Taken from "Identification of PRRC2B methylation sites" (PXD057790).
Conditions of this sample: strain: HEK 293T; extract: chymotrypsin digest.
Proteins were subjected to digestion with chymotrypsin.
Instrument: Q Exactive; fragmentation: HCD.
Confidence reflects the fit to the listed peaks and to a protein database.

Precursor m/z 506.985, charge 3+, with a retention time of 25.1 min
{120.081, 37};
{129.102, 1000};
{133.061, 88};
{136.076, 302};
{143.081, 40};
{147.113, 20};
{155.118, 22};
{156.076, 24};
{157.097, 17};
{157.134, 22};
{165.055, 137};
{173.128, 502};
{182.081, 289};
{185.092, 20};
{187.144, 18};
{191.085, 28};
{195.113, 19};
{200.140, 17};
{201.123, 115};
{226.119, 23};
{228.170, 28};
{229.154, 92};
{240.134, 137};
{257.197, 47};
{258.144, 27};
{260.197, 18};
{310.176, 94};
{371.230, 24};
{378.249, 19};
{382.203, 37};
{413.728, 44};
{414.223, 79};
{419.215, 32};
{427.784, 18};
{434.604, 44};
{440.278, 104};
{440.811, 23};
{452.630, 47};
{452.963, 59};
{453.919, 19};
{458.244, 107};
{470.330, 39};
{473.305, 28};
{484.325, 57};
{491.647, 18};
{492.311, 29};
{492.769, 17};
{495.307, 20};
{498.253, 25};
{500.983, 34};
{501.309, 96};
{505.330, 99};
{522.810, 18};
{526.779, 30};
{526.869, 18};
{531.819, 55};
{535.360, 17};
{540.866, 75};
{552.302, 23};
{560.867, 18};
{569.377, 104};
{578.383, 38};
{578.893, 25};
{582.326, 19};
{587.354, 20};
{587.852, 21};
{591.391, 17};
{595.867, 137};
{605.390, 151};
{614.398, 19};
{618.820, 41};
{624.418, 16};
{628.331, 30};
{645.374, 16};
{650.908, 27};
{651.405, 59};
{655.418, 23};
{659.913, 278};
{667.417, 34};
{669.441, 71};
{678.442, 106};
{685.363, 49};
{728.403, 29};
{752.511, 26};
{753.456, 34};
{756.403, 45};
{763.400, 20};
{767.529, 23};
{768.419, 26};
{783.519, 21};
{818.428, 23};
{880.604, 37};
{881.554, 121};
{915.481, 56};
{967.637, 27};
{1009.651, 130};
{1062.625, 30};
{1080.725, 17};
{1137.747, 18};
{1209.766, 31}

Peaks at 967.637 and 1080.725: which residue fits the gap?
Peak-to-peak difference 113.088; matches leucine or isoleucine (L/I), residue mass 113.084.

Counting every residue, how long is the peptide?
Residues: 13.

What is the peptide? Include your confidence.
TVKKAARVIIEKY (0.99)

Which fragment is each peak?
mz,ion
136.08,Imm-Y
143.08,AA internal
173.13,a2
182.08,y1
200.14,KA internal
201.12,b2
228.17,VK internal
240.13,EK-H2O internal
257.20,KK internal
258.14,EK internal
310.18,y2
371.23,IEK internal
378.25,b7^2+
427.78,b8^2+
440.28,y11^3+
473.31,y12^3+
484.33,b9^2+
500.98,p-H2O^3+
501.31,p-NH3^3+
522.81,y9-H2O^2+
531.82,y9^2+
540.87,b10^2+
552.30,y4
587.35,y10-NH3^2+
587.85,y10-NH3^2+ 13C
595.87,y10^2+
605.39,b11^2+
650.91,y11-H2O^2+
651.41,y11-NH3^2+
659.91,y11^2+
669.44,b12^2+
967.64,b9
1062.63,y9
1080.73,b10
1209.77,b11